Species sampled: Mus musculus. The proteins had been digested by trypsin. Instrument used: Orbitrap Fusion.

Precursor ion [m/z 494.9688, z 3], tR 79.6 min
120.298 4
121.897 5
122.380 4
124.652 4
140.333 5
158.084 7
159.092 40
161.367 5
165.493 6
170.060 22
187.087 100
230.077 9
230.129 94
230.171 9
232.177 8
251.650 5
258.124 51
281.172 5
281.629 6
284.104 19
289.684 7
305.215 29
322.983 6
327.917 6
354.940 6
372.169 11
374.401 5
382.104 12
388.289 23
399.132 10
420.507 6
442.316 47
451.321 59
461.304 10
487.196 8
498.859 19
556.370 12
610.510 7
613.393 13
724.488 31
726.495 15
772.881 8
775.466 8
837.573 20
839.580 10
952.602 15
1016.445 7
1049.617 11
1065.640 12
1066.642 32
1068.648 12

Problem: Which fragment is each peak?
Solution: 451.321 -> y1 +K(tmtpro), 442.316 -> y2++ +K(tmtpro), 498.859 -> y3++ +I, 556.370 -> y4++ +D, 613.393 -> y5++ +N, 258.124 -> b2 +AW, 372.169 -> b3 +N, 487.196 -> b4 +D, 230.129 -> a2, 230.077 -> int. ND, 775.466 -> int. NDIK(tmtpro), 159.092 -> imm W, 305.215 -> tag ion

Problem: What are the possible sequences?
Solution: AWNDIK(tmtpro)K(tmtpro) 0.98

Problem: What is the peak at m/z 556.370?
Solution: At m/z 556.370 the ion is y4++, which denotes the last 4 residues (DIKK), charge 2+.

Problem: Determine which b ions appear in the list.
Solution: b2, b3 and b4.